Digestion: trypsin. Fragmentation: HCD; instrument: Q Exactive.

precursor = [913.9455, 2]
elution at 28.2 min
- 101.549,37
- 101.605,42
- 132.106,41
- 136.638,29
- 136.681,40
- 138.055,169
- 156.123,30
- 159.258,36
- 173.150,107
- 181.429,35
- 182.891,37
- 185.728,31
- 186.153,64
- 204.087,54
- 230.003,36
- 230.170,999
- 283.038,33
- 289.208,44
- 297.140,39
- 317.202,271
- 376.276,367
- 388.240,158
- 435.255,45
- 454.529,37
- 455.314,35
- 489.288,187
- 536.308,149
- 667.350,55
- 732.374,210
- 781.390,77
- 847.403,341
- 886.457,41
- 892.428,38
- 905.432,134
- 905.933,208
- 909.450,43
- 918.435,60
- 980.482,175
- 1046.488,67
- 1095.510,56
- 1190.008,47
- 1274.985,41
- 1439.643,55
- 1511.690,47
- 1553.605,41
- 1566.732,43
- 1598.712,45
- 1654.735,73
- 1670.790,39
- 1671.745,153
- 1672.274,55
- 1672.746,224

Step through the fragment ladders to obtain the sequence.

Precursor at m/z 913.9455 and 2+, hence neutral mass 1825.876 Da.

y series (read from the C-terminus; start 19.018, water plus a proton):
y1 376.276: +357.258 = K(+229.16)
y2 536.308: +160.032 = C(+57.02)
y3 667.350: +131.042 = M
y4 781.390: +114.040 = N
y5 909.450: +128.060 = Q
y6 980.482: +71.032 = A
y7 1095.510: +115.028 = D
y? 1439.643: +344.133 = a gap of unknown composition
From: last y ion; to: whole peptide (MH+); difference: 387.24 = a gap, perhaps A + S, or G + T, after taking off the terminal +229.16

Stepping through the b ions from the N-terminus, beginning from a proton (1.007):
b1 317.202: +316.195 = S with the terminal +229.16
b2 388.240: +71.038 = A
b3 489.288: +101.048 = T
b5 732.374: +243.086 = a gap, perhaps D + Q, or E + N, or G + W
b6 847.403: +115.029 = D
b7 918.435: +71.032 = A
b8 1046.488: +128.053 = Q

What the steps support is [TMT6plex]-SAT[gap 243.086]DAQNMC[Carbamidomethyl]K[TMT6plex]; they leave the rest open.

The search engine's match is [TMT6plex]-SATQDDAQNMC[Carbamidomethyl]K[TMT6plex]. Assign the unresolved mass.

The gap of 243.086 is QD, calculated 243.086.
The whole peptide comes to 1825.870 Da, against 1825.876 measured.

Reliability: 99%
Matched peaks:
intact tag 230.170
a1 289.208
b1 317.202
y1 376.276
b2 388.240
b3 489.288
y2 536.308
y3 667.350
b5 732.374
y4 781.390
b6 847.403
y5-NH3 892.428
precursor-NH3^2+ 905.432
precursor-NH3^2+ 13C 905.933
y5 909.450
b7 918.435
y6 980.482
b8 1046.488
y7 1095.510
y10 1439.643